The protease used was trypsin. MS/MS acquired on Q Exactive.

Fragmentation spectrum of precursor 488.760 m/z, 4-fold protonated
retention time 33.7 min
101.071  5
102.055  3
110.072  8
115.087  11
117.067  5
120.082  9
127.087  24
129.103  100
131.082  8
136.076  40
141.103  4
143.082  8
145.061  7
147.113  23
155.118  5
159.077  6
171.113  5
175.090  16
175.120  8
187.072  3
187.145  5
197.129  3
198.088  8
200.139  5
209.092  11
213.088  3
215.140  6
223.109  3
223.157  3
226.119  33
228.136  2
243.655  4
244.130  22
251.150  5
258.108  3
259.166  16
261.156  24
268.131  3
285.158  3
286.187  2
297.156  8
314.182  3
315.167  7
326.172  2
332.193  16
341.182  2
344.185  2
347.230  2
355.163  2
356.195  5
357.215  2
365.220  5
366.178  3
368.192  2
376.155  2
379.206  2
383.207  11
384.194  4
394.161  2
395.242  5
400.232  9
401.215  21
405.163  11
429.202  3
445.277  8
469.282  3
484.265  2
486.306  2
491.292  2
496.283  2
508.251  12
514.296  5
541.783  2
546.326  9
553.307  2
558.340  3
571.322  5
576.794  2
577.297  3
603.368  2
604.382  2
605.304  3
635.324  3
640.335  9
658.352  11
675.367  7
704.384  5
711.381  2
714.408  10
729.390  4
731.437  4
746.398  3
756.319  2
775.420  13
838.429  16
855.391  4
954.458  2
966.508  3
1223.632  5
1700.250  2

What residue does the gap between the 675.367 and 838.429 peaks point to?
Spacing 163.062 -> tyrosine (Y), residue mass 163.063.

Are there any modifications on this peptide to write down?
No.

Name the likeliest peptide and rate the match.
KANSLGSAAADKYETLANK (secure, 99%)

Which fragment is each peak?
- 102.055: immonium E
- 129.103: y1-H2O
- 131.082: y2^2
- 136.076: immonium Y
- 147.113: y1
- 200.139: b2
- 244.130: y2-NH3
- 258.108: internal AAD
- 261.156: y2
- 286.187: a3
- 297.156: b3-NH3
- 314.182: b3
- 315.167: y3-NH3
- 326.172: internal ETL-H2O
- 332.193: y3
- 344.185: internal ETL
- 356.195: b8-H2O^2
- 383.207: b4-H2O
- 384.194: b4-NH3
- 394.161: internal YET
- 401.215: b4
- 445.277: y4
- 486.306: a5
- 496.283: b5-H2O
- 514.296: b5
- 546.326: y5
- 553.307: b6-H2O
- 571.322: b6
- 576.794: y10^2
- 640.335: b7-H2O
- 658.352: b7
- 675.367: y6
- 711.381: b8-H2O
- 729.390: b8
- 838.429: y7
- 1223.632: y11

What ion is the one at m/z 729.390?
Assignment for m/z 729.390: b8, i.e. the first 8 residues (KANSLGSA), charge 1+.

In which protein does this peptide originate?
Treponemal membrane protein A (tmpA, P29721, Treponema phagedenis), residues 92 to 110 (other genes whose proteins hold it: 1).

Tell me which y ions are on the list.
y1, y2, y3, y4, y5, y6, y7, y10 and y11.

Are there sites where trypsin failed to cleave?
2 missed, following K1 and K12.